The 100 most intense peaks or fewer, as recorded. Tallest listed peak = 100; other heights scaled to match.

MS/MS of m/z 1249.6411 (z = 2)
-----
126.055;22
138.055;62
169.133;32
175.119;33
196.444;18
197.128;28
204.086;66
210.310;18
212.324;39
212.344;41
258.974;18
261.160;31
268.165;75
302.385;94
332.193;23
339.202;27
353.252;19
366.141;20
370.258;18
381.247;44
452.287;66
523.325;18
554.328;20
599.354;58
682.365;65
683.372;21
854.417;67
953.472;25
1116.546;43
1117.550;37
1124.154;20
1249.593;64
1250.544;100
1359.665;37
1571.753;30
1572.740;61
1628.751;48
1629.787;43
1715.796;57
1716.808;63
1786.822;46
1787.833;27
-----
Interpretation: LFAPVALASGPDGSVYVGDFNFVR
Confidence: 99%
Close rivals: none in contention
Mods: none; Molecular formula: C117H172N28O33; Error: +1.4 ppm; Explained intensity: 53%
Peaks accounted for: 175.119 y1; 261.160 b2; 268.165 APV internal; 332.193 b3; 339.202 APVA internal; 381.247 PVAL internal; 452.287 PVALA internal; 599.354 b6; 682.365 y5; 683.372 y5 isotope; 854.417 y7; 953.472 y8; 1116.546 y9; 1117.550 y9 isotope; 1359.665 y12; 1571.753 y14; 1628.751 y15; 1715.796 y16; 1716.808 y16 isotope; 1786.822 y17; 1787.833 y17 isotope

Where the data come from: Species in the dataset: Mus musculus and Rattus norvegicus. Recorded for this sample: material: brain membrane fraction; treatment: none (input membranes); method: Q Exactive HF-X, HCD top25. Peptides were generated by digestion with trypsin. Which fragmentation method? HCD.